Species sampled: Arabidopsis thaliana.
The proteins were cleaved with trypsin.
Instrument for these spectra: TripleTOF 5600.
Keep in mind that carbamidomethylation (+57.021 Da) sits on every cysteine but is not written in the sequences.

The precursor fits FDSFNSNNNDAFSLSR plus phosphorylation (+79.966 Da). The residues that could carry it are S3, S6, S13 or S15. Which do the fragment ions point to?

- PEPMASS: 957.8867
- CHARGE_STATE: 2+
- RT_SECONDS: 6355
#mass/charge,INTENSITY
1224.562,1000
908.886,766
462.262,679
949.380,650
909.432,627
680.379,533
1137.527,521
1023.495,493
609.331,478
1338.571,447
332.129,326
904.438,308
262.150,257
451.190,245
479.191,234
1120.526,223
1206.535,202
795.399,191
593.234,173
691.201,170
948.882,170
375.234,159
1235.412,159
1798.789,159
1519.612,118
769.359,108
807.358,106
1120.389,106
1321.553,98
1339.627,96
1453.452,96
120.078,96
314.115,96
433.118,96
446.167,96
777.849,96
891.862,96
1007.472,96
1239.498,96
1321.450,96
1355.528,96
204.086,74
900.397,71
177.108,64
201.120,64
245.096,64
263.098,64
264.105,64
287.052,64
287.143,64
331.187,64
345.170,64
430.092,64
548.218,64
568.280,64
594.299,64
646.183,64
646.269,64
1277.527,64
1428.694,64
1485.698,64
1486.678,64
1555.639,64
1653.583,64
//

It sits on S3: FDS(+79.97)FNSNNNDAFSLSR. Placement on S3 fits b5 at 691.201, y11 at 1224.562 and y13 at 1485.698; placement on S6 does not. Fits S3, not S13: y4 at 462.262, y8 at 909.432 and y11 at 1224.562. Checked against y4 at 462.262, y8 at 909.432 and y11 at 1224.562: S3 fits, no fit for S15.

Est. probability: 99%
Assigned peaks: 120.078 -> Imm-F, 245.096 -> b2-H2O, 262.150 -> y2, 263.098 -> b2, 332.129 -> b3-H3PO4, 375.234 -> y3, 462.262 -> y4, 479.191 -> b4-H3PO4, 593.234 -> b5-H3PO4, 609.331 -> y5, 680.379 -> y6, 691.201 -> b5, 777.849 -> y14-H3PO4++, 795.399 -> y7, 908.886 -> precursor-H3PO4++, 909.432 -> y8, 948.882 -> precursor-H2O++, 949.380 -> precursor-NH3++, 1023.495 -> y9, 1120.389 -> b9, 1137.527 -> y10, 1206.535 -> y11-H2O, 1224.562 -> y11, 1235.412 -> b10, 1321.553 -> y12-NH3, 1355.528 -> b12-H3PO4, 1485.698 -> y13, 1555.639 -> b14-H3PO4